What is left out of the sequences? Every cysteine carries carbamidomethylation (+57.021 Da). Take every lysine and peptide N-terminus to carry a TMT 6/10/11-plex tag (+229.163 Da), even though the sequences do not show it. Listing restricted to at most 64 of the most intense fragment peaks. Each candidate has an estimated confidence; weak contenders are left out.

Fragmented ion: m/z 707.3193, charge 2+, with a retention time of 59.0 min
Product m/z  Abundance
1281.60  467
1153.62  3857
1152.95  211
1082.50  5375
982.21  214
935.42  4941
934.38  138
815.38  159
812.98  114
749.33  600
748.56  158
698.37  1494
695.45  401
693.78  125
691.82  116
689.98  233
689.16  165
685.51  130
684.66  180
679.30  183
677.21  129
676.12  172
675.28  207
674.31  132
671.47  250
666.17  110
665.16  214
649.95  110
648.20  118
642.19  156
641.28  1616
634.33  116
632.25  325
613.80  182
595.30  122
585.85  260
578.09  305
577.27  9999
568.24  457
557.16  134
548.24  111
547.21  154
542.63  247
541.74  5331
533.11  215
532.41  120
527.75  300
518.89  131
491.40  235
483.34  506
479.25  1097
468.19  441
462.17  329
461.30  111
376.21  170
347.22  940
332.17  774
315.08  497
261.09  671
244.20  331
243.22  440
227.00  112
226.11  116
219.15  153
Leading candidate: AMDSDWFAQN, firm, 99%
Mods: only the fixed ones | Calculated monoisotopic mass: 1412.6234 Da | Precursor error: +0.5 ppm | Intensity explained: 43% | Bonds covered: 5 of 9 | Protein match: Trifunctional enzyme subunit beta, mitochondrial (Hadhb, Q99JY0) | Peptide ends: one end was not made by the enzyme | Residues whose order the peaks leave open: A1-D5
Labelled peaks: y2-H2O at 243.22; y2 at 261.09; y3-NH3 at 315.08; y3 at 332.17; y4-NH3 at 462.17; y4 at 479.25; parent-H2O^2+ at 698.37; b5 at 749.33; b6 at 935.42; b7 at 1082.50; b8 at 1153.62; b9 at 1281.60

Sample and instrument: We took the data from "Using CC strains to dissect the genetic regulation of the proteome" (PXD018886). This sample is of Mus musculus origin. Experimental condition: material: liver; strain: Collaborative Cross inbred strains (mixed); mixed: 10 Collaborative Cross mice of both sexes plus pooled reference channel. The digesting enzyme was trypsin. Fragmentation: CID; instrument: Orbitrap Fusion Lumos. The fragment scans are low resolution (about ±0.5 m/z).